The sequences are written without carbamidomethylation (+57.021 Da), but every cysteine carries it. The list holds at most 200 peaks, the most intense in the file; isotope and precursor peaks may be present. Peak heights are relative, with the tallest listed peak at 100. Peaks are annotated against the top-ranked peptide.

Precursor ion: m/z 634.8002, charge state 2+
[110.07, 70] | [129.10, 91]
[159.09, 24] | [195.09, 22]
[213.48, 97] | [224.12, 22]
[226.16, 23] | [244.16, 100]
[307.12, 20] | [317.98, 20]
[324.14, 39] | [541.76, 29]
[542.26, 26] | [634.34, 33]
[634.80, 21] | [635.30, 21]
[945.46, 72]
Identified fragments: 244.16 = y2; 945.46 = y8; 541.76 = y9^2; 324.14 = b2; 129.10 = y1-H2O; 226.16 = y2-H2O; 634.80 = prec^2; 110.07 = Imm-H; 159.09 = Imm-W; 542.26 = y9^2 M+1; 635.30 = prec^2 M+1
Call: WHDEEKEAPK (0.90)
Molecular formula: C56H81N15O19 | Calculated mass: 1267.5833 Da | Precursor mass error: +2.0 ppm | Explained intensity: 71% | Source protein: SH3 domain-containing protein (DPMN_053026, A0A9D4CMY5) | Location: 400-409 | Organism: Dreissena polymorpha | Stretches of unproven order: D3-A8, P9-K10

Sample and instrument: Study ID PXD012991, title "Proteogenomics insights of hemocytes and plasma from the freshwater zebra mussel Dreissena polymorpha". The biological material was derived from Dreissena polymorpha. The protease used was trypsin. Tandem mass spectra were obtained on Q Exactive.